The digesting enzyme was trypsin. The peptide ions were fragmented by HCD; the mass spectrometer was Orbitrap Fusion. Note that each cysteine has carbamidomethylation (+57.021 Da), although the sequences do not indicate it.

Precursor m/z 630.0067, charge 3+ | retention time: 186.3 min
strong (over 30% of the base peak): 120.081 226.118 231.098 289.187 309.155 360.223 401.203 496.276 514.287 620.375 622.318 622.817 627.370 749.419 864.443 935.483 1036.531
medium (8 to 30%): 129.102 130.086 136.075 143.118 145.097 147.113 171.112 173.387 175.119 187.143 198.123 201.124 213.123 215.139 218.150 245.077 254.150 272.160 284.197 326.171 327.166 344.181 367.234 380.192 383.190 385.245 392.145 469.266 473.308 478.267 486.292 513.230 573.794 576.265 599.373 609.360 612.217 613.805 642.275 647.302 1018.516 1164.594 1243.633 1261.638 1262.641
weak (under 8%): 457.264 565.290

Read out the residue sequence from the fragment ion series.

Precursor m/z = 630.0067, charge = 3+, neutral mass = 1886.998 Da.

y series read C-terminus first; origin at water plus a proton (19.018):
y1 147.113: +128.095 = K
y2 218.150: +71.037 = A
y3 289.187: +71.037 = A
y4 360.223: +71.036 = A
y5 473.308: +113.085 = L/I
y6 620.375: +147.067 = F
y7 749.419: +129.044 = E
y8 864.443: +115.024 = D
y9 935.483: +71.040 = A
y10 1036.531: +101.048 = T
y11 1164.594: +128.063 = Q
y12 1261.638: +97.044 = P
How far from the last y ion to MH+? 626.37 = an unread stretch

b-ion ladder, read starting at the N-terminus, from a single proton (1.007):
b2 171.112: +170.105 = a gap, perhaps A + V, or G + L/I
b3 284.197: +113.085 = L/I
b4 385.245: +101.048 = T
b5 514.287: +129.042 = E
b6 627.370: +113.083 = L/I

Putting the steps together: [gap 170.105]LTELPQTADEFLAAAK. This is not a full sequence. L = Leu or Ile.

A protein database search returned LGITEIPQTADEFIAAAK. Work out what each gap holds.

LG accounts for the 170.105 gap (calc. 170.106).
The whole peptide comes to 1886.999 Da, against 1886.998 measured.

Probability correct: 99%
Fragment annotation:
| m/z | ion |
|---|---|
| 120.081 | F immonium |
| 129.102 | y1-18 |
| 130.086 | y1-17 |
| 143.118 | a2 |
| 145.097 | y3^2 |
| 147.113 | y1 |
| 171.112 | b2 |
| 187.143 | internal-IT-28 |
| 198.123 | internal-PQ-28 |
| 201.124 | y2-17 |
| 215.139 | internal-IT |
| 218.150 | y2 |
| 226.118 | internal-PQ |
| 231.098 | internal-TE |
| 245.077 | internal-DE |
| 272.160 | y3-17 |
| 284.197 | b3 |
| 289.187 | y3 |
| 309.155 | internal-PQT-18 |
| 326.171 | internal-ITE-18 |
| 327.166 | internal-PQT |
| 344.181 | internal-ITE |
| 360.223 | y4 |
| 367.234 | b4-18 |
| 385.245 | b4 |
| 392.145 | internal-DEF |
| 401.203 | internal-GITE |
| 457.264 | internal-ITEI |
| 473.308 | y5 |
| 486.292 | a5 |
| 496.276 | b5-18 |
| 513.230 | internal-PQTAD |
| 514.287 | b5 |
| 573.794 | y11-18^2 |
| 599.373 | a6 |
| 609.360 | b6-18 |
| 620.375 | y6 |
| 622.318 | y12-18^2 |
| 622.817 | y12-17^2 |
| 627.370 | b6 |
| 642.275 | internal-PQTADE |
| 749.419 | y7 |
| 864.443 | y8 |
| 935.483 | y9 |
| 1018.516 | y10-18 |
| 1036.531 | y10 |
| 1164.594 | y11 |
| 1243.633 | y12-18 |
| 1261.638 | y12 |
| 1262.641 | y12 iso1 |